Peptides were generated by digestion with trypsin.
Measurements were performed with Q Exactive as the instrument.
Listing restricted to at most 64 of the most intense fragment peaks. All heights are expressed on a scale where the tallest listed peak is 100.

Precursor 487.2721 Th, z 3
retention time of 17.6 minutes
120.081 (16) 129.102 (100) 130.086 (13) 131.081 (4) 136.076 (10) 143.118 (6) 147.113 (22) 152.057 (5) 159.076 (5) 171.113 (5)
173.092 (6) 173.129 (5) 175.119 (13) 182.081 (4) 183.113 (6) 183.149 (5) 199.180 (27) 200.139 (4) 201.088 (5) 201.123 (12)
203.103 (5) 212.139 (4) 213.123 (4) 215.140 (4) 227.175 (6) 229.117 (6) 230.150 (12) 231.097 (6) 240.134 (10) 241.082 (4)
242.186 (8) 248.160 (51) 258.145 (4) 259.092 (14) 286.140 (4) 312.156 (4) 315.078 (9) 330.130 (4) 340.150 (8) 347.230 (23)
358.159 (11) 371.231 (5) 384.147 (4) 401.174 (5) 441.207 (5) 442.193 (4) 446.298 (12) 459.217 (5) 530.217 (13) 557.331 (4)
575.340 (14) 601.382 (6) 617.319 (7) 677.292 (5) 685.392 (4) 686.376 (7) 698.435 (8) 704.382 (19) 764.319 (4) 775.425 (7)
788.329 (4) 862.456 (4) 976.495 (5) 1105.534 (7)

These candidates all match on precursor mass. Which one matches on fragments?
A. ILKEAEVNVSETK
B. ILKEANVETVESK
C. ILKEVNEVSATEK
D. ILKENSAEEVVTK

The answer is D.

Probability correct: 99%
Peak labels:
129.10: y1-H2O
248.16: y2
199.18: a2
347.23: y3
147.11: y1
704.38: y6
575.34: y5
130.09: y1-NH3
446.30: y4
230.15: y2-H2O
358.16: EEV internal
340.15: EEV-H2O internal
617.32: y11++
1105.53: y10
686.38: y6-H2O
775.43: y7
227.18: b2
459.22: KENS internal
976.50: y9
371.23: LKE internal
215.14: y4-NH3++
557.33: y5-H2O
862.46: y8
330.13: AEE internal
685.39: b6